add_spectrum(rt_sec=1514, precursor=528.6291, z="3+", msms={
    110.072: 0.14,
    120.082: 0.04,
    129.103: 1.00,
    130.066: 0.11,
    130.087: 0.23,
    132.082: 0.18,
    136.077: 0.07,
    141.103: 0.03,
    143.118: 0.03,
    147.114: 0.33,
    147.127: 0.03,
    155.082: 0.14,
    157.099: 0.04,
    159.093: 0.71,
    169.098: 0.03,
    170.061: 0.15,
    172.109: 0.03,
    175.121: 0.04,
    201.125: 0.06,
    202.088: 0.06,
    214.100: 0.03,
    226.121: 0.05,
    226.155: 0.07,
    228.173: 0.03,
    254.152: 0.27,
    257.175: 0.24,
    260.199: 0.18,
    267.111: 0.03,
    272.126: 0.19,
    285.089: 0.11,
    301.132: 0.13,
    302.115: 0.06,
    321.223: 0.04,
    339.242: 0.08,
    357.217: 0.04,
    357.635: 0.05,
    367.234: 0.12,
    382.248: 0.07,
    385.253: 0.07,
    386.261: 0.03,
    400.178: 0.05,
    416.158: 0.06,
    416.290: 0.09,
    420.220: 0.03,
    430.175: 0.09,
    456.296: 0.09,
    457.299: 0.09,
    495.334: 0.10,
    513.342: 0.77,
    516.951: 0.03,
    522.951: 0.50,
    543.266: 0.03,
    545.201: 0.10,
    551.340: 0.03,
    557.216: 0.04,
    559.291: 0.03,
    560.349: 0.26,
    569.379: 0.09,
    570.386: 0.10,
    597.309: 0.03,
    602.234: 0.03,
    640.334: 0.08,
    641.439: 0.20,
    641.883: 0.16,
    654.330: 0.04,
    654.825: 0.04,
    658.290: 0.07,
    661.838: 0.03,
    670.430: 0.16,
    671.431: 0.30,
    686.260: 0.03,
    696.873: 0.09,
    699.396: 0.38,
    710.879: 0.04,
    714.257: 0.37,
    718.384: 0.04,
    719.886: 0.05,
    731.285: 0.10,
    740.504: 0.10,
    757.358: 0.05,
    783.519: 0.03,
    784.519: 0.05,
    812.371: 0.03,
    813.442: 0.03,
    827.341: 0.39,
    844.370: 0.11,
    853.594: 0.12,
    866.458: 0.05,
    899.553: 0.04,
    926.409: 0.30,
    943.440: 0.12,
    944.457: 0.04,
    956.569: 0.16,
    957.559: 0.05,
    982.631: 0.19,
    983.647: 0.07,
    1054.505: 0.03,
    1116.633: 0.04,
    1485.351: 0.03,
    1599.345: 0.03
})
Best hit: WDYHEIVKPGVLK (confident, 99%)
Chemical formula: C76H114N18O19
Theoretical neutral mass: 1582.8508 Da
Mass error: +9.3 ppm
Bonds covered: 11 of 12
Protein match: Dissimilatory-type sulfite reductase subunit beta (dsrB, A0A4P6HUH6)
Protein positions: 41-53
Neutral mass: 1582.865 Da
Termini: one end was not made by the enzyme
Order not fixed by the main ion series: G10-V11
Peak labels: 147.11 = y1+ | 260.20 = y2+ | 416.29 = y4+ | 513.34 = y5+ | 257.18 = y5++ | 641.44 = y6+ | 321.22 = y6++ | 740.50 = y7+ | 853.59 = y8+ | 982.63 = y9+ | 560.35 = y10++ | 641.88 = y11++ | 699.40 = y12++ | 302.12 = b2+ | 602.23 = b4+ | 731.29 = b5+ | 844.37 = b6+ | 943.44 = b7+ | 129.10 = y1-H2O+ | 130.09 = y1-NH3+ | 551.34 = y10-H2O++ | 1054.51 = b8-NH3+ | 654.33 = b11-NH3++ | 710.88 = b12-NH3++ | 522.95 = prec-NH3+++ | 155.08 = internal PG | 157.10 = internal GV | 226.16 = internal KP | 228.17 = internal VK | 254.15 = internal PGV | 267.11 = internal HE | 301.13 = internal YH | 367.23 = internal PGVL | 382.25 = internal VKPG | 416.16 = internal DYH | 430.18 = internal YHE | 545.20 = internal DYHE | 110.07 = imm H | 136.08 = imm Y | 159.09 = imm W

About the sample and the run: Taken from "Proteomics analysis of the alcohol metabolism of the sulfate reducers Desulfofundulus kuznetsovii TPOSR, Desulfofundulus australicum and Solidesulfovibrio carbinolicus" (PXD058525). Recorded for this sample: material: cells; genotype: wild type; treatment: electron donor: ethanol; dose: 20 mM; medium: sulfate basal medium with cobalt and vitamin B12; time: mid-exponential phase. Digestion of the proteins employed trypsin. The instrument in this experiment was Orbitrap Exploris 480; ions were fragmented by HCD.